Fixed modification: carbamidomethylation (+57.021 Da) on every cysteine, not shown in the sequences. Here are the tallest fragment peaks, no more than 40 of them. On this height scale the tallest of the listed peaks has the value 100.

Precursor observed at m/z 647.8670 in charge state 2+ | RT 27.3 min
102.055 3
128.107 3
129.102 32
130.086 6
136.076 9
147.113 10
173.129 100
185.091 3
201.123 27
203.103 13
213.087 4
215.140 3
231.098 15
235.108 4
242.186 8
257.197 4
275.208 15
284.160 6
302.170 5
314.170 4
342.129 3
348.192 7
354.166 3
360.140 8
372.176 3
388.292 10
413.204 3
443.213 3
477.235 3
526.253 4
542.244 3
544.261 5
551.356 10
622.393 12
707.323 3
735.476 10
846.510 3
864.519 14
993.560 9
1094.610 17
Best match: SLTEELAYLKK, confident
Elemental formula: C59H99N13O19
Calculated mass: 1293.7180 Da
Precursor error: +1.1 ppm
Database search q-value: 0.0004
Organism: Homo sapiens
Stretches of unproven order: S1-L2
Identified fragments:
mz,ion
102.055,immonium E
129.102,y1-H2O
130.086,y1-NH3
136.076,immonium Y
147.113,y1
173.129,a2
201.123,b2
203.103,int. TE-CO
213.087,int. TE-H2O
215.140,int. LT
231.098,int. TE
235.108,int. AY
242.186,int. LK
257.197,y2-H2O
275.208,y2
284.160,b3-H2O
302.170,b3
314.170,int. ELA
342.129,int. TEE-H2O
348.192,int. LAY
354.166,int. EEL-H2O
360.140,int. TEE
372.176,int. EEL
388.292,y3
413.204,b4-H2O
443.213,int. EELA
477.235,int. ELAY
542.244,b5-H2O
551.356,y4
622.393,y5
735.476,y6
846.510,y7-H2O
864.519,y7
993.560,y8
1094.610,y9

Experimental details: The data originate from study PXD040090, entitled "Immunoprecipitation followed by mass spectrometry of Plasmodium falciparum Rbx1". The sample under study is from Plasmodium falciparum 3D7. Experimental condition: treatment: Myc-Trap immunoprecipitation; extract: anti-Myc immunoprecipitate eluate. Proteins were cut into peptides with trypsin. Data were collected with HCD fragmentation on Q Exactive HF.